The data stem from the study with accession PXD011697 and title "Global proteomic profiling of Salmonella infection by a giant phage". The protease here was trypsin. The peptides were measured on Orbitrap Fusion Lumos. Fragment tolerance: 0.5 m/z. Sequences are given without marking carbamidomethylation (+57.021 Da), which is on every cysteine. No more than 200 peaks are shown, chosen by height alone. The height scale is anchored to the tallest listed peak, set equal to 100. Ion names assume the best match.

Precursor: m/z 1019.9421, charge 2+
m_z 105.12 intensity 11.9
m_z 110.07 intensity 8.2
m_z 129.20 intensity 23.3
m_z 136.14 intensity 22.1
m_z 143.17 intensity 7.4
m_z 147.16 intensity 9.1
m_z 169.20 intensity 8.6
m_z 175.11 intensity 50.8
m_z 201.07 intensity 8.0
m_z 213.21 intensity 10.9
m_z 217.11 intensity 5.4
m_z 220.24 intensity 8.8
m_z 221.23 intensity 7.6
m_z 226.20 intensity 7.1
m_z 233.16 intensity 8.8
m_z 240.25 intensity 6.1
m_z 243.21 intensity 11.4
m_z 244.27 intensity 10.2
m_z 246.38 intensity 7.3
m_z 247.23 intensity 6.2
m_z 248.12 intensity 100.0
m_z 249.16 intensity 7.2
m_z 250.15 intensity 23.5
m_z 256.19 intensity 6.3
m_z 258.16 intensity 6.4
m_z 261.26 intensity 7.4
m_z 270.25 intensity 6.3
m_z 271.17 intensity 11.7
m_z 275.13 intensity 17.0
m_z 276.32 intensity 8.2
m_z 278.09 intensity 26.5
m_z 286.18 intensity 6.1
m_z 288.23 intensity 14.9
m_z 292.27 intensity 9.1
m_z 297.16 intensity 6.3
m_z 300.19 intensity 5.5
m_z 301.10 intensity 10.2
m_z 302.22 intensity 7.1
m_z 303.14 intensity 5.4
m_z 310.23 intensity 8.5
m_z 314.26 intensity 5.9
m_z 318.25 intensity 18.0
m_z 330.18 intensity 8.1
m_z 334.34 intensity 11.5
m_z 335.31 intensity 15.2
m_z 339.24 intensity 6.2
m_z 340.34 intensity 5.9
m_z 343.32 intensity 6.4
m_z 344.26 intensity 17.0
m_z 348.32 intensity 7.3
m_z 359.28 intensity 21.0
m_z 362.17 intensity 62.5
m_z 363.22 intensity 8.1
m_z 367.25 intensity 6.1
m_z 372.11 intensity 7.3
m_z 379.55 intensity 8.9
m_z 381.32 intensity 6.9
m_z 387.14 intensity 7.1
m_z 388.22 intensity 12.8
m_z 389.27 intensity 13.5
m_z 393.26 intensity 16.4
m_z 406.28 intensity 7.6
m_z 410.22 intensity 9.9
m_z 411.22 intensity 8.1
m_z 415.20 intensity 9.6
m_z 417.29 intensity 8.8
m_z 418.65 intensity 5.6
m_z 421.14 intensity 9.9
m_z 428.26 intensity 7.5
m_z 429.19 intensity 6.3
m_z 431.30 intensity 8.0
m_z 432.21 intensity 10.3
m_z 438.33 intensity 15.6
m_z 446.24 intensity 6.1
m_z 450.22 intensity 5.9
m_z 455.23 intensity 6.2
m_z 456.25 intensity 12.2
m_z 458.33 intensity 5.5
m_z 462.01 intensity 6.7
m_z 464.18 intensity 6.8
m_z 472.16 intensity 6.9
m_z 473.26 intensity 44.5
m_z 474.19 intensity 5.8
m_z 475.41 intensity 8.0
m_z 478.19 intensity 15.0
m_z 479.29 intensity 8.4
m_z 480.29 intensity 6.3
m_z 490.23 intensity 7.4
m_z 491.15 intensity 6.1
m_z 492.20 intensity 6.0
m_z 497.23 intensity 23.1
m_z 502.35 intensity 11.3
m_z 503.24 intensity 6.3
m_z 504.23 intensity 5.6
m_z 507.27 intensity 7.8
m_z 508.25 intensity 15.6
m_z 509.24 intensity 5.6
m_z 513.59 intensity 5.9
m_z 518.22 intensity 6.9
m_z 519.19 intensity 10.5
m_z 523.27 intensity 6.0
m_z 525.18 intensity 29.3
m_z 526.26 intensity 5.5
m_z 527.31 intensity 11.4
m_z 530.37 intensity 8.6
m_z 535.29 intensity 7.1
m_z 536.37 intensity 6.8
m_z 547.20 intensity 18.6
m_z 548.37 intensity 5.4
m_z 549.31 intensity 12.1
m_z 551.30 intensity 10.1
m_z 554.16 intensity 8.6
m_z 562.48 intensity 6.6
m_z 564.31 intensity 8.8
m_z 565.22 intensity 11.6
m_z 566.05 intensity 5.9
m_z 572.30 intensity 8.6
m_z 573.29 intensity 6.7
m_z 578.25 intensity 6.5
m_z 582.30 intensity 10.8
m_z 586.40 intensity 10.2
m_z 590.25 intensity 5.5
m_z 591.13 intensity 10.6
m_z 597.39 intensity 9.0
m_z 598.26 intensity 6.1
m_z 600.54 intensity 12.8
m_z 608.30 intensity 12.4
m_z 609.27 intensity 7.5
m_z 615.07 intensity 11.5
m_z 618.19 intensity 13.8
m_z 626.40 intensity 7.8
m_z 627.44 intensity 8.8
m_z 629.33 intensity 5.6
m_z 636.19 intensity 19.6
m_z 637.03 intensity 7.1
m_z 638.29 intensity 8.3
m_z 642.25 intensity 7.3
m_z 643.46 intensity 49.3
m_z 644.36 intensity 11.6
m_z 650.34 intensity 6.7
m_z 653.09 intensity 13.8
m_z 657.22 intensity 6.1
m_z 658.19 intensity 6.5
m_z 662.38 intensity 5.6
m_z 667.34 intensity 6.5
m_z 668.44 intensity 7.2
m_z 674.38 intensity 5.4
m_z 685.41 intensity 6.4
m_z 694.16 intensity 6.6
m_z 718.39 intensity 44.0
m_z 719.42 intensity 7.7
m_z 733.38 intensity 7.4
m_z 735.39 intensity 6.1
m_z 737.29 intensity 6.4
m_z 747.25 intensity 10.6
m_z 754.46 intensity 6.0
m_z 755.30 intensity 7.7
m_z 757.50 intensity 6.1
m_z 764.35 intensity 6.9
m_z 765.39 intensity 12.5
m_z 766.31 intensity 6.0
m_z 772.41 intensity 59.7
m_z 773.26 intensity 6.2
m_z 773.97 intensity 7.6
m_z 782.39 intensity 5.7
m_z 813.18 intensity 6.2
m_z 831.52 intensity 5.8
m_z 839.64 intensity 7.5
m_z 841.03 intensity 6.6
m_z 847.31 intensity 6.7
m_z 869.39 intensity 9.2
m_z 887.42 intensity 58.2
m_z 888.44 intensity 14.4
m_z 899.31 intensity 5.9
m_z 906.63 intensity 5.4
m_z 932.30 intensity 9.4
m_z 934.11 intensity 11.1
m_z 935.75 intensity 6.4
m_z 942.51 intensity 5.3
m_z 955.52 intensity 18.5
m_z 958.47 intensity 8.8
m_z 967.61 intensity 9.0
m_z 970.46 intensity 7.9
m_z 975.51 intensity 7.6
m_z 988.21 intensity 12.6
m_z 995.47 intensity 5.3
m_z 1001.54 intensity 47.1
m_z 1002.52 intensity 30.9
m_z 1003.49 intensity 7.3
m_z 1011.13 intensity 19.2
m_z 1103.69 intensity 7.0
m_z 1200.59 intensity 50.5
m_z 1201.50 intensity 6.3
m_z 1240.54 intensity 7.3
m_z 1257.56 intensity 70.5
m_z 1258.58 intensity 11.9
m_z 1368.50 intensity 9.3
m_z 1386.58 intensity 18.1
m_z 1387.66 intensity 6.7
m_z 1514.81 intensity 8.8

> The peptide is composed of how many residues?
Length: 19 residues.

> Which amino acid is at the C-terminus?
The residue is arginine (R).

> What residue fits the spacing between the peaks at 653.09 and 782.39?
Observed 129.30, residue mass 129.04, matched to glutamate (E).

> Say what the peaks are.
175.11 = y1, 288.23 = y2, 359.28 = y3, 473.26 = y4, 586.40 = y5, 643.46 = y6, 772.41 = y7, 887.42 = y8, 1002.52 = y9, 1200.59 = y11, 1257.56 = y12, 1386.58 = y13, 1514.81 = y15, 248.12 = b2, 362.17 = b3, 525.18 = b4, 582.30 = b5, 653.09 = b6, 782.39 = b7, 271.17 = y2-NH3, 455.23 = y4-H2O, 456.25 = y4-NH3, 626.40 = y6-NH3, 754.46 = y7-H2O, 1240.54 = y12-NH3, 507.27 = b4-H2O, 508.25 = b4-NH3, 565.22 = b5-NH3, 636.19 = b6-NH3, 764.35 = b7-H2O, 497.23 = a4, 554.16 = a5, 1011.13 = parent-H2O^2, 136.14 = imm(Y), 363.22 = b3 isotope, 474.19 = y4 isotope, 509.24 = b4-NH3 isotope, 526.26 = b4 isotope, 637.03 = b6-NH3 isotope, 644.36 = y6 isotope, 773.26 = y7 isotope, 888.44 = y8 isotope, 1003.49 = y9 isotope, 1201.50 = y11 isotope, 1258.58 = y12 isotope, 1387.66 = y13 isotope

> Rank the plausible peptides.
SCNYGAEGPTDDEGINAIR, probability 0.99

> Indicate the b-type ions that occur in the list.
b2, b3, b4, b5, b6 and b7.

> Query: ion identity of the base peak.
m/z 248.12 is labelled b2, which refers to the first 2 residues (SC), charge 1+.

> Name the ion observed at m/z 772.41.
m/z 772.41 is y7: the last 7 residues (EGINAIR), charge 1+.

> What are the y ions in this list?
y1, y2, y3, y4, y5, y6, y7, y8, y9, y11, y12, y13 and y15.